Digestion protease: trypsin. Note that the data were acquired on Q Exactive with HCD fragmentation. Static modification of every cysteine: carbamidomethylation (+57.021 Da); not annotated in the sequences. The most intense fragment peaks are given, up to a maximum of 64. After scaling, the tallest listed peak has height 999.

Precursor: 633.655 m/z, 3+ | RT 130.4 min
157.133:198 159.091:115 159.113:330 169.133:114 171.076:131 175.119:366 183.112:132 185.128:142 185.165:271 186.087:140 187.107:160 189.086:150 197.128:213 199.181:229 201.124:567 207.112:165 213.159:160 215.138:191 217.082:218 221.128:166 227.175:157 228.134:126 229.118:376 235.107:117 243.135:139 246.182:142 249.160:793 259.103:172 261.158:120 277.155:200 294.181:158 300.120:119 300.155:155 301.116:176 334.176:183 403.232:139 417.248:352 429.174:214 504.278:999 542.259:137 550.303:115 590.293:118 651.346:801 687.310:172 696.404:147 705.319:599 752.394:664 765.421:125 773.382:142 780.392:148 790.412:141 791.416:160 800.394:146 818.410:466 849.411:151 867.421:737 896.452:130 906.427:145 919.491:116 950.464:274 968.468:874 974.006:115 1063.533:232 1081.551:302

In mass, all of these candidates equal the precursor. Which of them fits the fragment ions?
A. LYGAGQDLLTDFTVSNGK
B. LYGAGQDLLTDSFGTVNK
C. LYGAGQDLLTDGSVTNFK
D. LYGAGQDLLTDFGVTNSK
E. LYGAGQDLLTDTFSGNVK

The answer is E. Ion matches (b and y): 10 for A, 10 for B, 10 for C, 9 for D and 13 for E.

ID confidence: very high, 99%
Peak labels: 246.182: y2 +VK, 417.248: y4 +GN, 504.278: y5 +S, 651.346: y6 +F, 752.394: y7 +T, 867.421: y8 +D, 968.468: y9 +T, 1081.551: y10 +L, 277.155: b2 +LY, 334.176: b3 +G, 590.293: b6 +AGQ, 705.319: b7 +D, 818.410: b8 +L, 849.411: y8-H2O, 950.464: y9-H2O, 1063.533: y10-H2O, 687.310: b7-H2O, 800.394: b8-H2O, 249.160: a2, 790.412: a8, 186.087: internal GQ, 189.086: internal TD-CO, 197.128: internal LT-H2O, 199.181: internal LL-CO, 201.124: internal DL-CO, 207.112: internal FS-CO, 215.138: internal LT, 217.082: internal TD, 227.175: internal LL, 229.118: internal DL, 235.107: internal FS, 259.103: internal SGN, 301.116: internal GQD